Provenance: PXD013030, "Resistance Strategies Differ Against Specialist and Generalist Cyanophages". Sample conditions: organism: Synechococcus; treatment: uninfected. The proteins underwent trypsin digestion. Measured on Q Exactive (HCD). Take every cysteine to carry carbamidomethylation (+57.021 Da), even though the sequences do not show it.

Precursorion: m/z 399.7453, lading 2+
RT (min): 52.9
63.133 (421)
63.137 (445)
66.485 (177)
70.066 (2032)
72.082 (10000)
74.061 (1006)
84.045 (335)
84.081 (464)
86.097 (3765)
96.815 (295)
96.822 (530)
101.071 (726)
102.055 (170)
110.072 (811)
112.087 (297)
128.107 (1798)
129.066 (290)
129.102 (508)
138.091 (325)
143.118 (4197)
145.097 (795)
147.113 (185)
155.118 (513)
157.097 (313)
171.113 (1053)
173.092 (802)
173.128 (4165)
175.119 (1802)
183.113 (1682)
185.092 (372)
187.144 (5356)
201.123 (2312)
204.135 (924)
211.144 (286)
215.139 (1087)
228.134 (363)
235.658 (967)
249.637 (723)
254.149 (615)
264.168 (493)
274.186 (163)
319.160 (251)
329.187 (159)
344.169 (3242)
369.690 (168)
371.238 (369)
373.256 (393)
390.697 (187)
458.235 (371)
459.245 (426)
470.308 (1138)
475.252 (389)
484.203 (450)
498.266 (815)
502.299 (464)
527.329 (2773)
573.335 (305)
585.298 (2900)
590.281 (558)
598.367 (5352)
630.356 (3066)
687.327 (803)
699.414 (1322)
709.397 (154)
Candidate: SLLPNVR
Reliability: low
Alternatives: -
Measured neutral mass: 797.476 Da
Explained peaks: 70.066 (immonium P) | 72.082 (immonium V) | 86.097 (immonium L/I) | 112.087 (immonium R-17) | 173.128 (a(2)) | 175.119 (y(1)) | 183.113 (b(2)-18) | 201.123 (b(2)) | 274.186 (y(2)) | 598.367 (y(5))
Further peaks fit a co-eluting peptide: IPDGVDGK, 2+, precursor 400.71. Ions: 147.113 (y(1)) | 204.135 (y(2)) | 211.144 (b(2)) | 319.160 (y(3)) | 475.252 (y(5)) | 590.281 (y(6)) | 687.327 (y(7))